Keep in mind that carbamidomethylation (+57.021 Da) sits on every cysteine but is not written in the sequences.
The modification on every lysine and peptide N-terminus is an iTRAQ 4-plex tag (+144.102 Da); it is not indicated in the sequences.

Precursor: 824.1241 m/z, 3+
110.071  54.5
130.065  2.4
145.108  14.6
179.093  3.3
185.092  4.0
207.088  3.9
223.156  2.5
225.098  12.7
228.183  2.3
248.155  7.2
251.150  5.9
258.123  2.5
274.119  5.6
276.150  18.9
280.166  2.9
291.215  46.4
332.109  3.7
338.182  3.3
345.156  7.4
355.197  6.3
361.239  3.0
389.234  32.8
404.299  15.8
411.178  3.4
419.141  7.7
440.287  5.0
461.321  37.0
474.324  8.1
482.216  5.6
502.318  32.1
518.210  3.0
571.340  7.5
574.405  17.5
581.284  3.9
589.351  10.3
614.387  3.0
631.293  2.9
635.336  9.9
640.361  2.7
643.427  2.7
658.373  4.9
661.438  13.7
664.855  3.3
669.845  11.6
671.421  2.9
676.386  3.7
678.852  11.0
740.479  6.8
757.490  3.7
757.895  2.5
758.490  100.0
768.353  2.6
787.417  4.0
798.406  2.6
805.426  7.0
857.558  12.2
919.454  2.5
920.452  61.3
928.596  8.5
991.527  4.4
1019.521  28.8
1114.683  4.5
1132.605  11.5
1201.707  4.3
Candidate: MLISSEDVLHSWAVPSLGLK
Reliability: confident, 99%
Modified residues: only the fixed ones
Molecular formula: C107[13C]6H184N26[15N]2O31S
Theoretical neutral mass: 2469.3545 Da
Explained intensity: 93%
Cleavages seen: 19 of 19
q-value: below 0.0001
Peak annotations: 758.490 is y6; 920.452 is b7; 110.071 is imm H; 291.215 is y1; 461.321 is y3; 389.234 is b2; 502.318 is b3; 1019.521 is b8; 276.150 is b1; 574.405 is y4; 404.299 is y2; 145.108 is tag ion; 661.438 is y5; 225.098 is HS internal; 857.558 is y7; 669.845 is b11-H2O++; 1132.605 is b9; 678.852 is b11++; 589.351 is b4; 635.336 is b10++; 928.596 is y8; 474.324 is a3; 419.141 is SSED internal; 571.340 is b4-H2O; 345.156 is SWA internal; 248.155 is a1; 805.426 is b6; 740.479 is y6-H2O; 355.197 is AVPS internal; 251.150 is LH internal; 274.119 is SW internal; 482.216 is HSWA internal; 658.373 is b5-H2O; 1114.683 is y9; 991.527 is a8; 1201.707 is y10; 787.417 is b6-H2O; 185.092 is PS internal; 207.088 is HS-H2O internal; 332.109 is SED internal; 676.386 is b5; 411.178 is HSW internal; 338.182 is LHS internal; 361.239 is a2; 643.427 is y5-H2O; 798.406 is b13-H2O++; 258.123 is WA internal; 223.156 is LH-CO internal

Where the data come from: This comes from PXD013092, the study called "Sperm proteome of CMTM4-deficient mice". Sample origin: Mus musculus. Experimental condition: material: sperm; itraq mix: Cmtm4 knockout and wild type. Protease used: trypsin. MS instrument: Q Exactive.